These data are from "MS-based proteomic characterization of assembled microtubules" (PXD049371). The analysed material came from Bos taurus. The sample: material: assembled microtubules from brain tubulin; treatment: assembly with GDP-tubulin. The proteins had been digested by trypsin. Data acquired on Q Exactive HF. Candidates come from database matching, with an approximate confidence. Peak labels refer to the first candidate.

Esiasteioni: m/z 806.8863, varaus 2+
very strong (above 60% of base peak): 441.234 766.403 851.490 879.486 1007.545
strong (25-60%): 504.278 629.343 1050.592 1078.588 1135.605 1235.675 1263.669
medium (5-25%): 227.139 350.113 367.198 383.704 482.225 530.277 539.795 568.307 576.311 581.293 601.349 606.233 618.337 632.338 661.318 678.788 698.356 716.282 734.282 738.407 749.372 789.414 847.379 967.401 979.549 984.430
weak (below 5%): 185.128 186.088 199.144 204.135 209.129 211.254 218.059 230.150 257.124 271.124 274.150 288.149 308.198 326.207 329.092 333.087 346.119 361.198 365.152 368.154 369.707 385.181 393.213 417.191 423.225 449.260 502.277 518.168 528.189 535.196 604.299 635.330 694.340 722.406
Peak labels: 766.403 -> b6, 879.486 -> b7, 1007.545 -> b8, 851.490 -> a7, 629.343 -> b5, 1050.592 -> a9, 1263.669 -> b11, 1235.675 -> a11, 1078.588 -> b9, 504.278 -> b8²⁺, 1135.605 -> b10, 601.349 -> a5, 632.338 -> b11²⁺, 984.430 -> y9, 350.113 -> y3, 738.407 -> a6, 530.277 -> b4, 568.307 -> b10²⁺, 979.549 -> a8, 539.795 -> b9²⁺, 606.233 -> y6, 967.401 -> y9-NH3, 847.379 -> y8, 734.282 -> y7, 749.372 -> b6-NH3, 535.196 -> y5, 502.277 -> a4, 518.168 -> y5-NH3, 385.181 -> int QAGQ, 346.119 -> int GQC(cam), 333.087 -> y3-NH3, 218.059 -> int C(cam)G, 417.191 -> b3, 271.124 -> b2-NH3, 257.124 -> int QAG, 288.149 -> b2, 186.088 -> int GQ
Assignment: MREIVHLQAGQC(cam)GN 0.50 / MREIVHIQAGQC(cam)GN 0.50
Leucine and isoleucine cannot be told apart here.
Neutral mass: 1611.758 Da